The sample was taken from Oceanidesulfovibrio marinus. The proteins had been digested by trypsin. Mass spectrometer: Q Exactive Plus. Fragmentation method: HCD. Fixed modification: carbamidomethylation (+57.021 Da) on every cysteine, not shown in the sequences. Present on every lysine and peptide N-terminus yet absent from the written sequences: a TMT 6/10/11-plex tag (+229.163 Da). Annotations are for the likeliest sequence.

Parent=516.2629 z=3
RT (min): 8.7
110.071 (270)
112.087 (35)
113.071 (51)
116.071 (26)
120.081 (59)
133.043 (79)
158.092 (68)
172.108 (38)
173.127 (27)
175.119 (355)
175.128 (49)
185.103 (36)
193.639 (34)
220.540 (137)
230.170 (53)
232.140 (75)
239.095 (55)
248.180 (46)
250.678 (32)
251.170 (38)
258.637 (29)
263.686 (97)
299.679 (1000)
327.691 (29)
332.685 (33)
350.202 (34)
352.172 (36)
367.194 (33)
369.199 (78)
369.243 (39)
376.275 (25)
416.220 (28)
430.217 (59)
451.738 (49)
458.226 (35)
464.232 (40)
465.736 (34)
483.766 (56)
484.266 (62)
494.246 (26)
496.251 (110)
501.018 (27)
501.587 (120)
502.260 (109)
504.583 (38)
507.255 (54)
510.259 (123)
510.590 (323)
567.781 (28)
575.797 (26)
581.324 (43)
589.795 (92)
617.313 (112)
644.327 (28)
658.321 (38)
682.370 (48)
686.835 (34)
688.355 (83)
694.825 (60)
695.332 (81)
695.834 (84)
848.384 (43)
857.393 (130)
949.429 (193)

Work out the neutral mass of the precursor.
The neutral mass is 1545.767 Da, from (m/z − 1.00728) × 3.

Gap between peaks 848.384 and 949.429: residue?
Between the peaks lies a gap of 101.045, matching threonine (T), for which the residue mass is 101.048.

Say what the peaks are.
299.679 (b(3)^2), 175.119 (y(1)), 510.590 (prec-NH3^3), 110.071 (immonium H), 949.429 (y(8)), 510.259 (prec-H2O^3), 617.313 (y(5)), 589.795 (b(8)^2), 688.355 (y(6)), 133.043 (immonium C(cam)), 369.199 (y(3)), 232.140 (y(2)), 158.092 (y(1)-NH3), 120.081 (immonium F), 430.217 (b(5)^2), 507.255 (b(7)-H2O^2), 230.170 (cleaved tag), 682.370 (b(4)-NH3), 581.324 (b(3)-NH3), 848.384 (y(7)), 658.321 (b(9)^2), 352.172 (y(3)-NH3), 185.103 (y(3)^2), 112.087 (immonium R-NH3), 686.835 (b(10)^2), 350.202 (b(4)^2), 465.736 (b(6)^2), 193.639 (b(1)^2), 258.637 (y(4)^2)

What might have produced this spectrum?
RPDTCATFHGR [0.99]